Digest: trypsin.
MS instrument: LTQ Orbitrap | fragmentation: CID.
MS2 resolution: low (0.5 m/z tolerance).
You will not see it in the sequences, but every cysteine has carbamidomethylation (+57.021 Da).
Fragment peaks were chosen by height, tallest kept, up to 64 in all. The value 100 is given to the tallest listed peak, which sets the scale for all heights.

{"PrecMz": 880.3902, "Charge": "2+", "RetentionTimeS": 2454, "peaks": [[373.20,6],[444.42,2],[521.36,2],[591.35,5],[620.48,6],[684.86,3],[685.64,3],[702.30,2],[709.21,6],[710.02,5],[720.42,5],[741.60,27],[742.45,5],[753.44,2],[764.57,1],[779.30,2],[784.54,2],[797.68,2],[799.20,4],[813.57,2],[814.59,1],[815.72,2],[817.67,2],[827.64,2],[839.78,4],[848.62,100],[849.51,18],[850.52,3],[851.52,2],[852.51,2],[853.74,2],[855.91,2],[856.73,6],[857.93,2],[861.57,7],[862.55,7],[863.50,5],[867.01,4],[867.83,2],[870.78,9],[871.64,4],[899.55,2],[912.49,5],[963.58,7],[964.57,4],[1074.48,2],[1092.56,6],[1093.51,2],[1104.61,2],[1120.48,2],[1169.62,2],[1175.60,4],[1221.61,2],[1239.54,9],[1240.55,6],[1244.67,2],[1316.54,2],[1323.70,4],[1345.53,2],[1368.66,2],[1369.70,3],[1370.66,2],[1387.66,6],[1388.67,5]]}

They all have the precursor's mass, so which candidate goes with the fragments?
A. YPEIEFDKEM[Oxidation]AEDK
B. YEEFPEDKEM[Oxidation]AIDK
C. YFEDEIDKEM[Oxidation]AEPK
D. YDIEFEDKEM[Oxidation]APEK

YDIEFEDKEM[Oxidation]APEK, candidate D.

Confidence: very strong
Marked peaks:
* 373.20 = y3+
* 444.42 = y4+
* 521.36 = b4+
* 591.35 = y5+
* 620.48 = y10++
* 684.86 = y11++
* 720.42 = y6+
* 741.60 = y12++
* 848.62 = y7+
* 849.51 = y7+ isotope
* 912.49 = b7+
* 963.58 = y8+
* 964.57 = y8+ isotope
* 1074.48 = y9-H2O+
* 1092.56 = y9+
* 1093.51 = y9+ isotope
* 1169.62 = b9+
* 1221.61 = y10-H2O+
* 1239.54 = y10+
* 1240.55 = y10+ isotope
* 1316.54 = b10+
* 1368.66 = y11+
* 1369.70 = b11-H2O+
* 1387.66 = b11+
* 1388.67 = b11+ isotope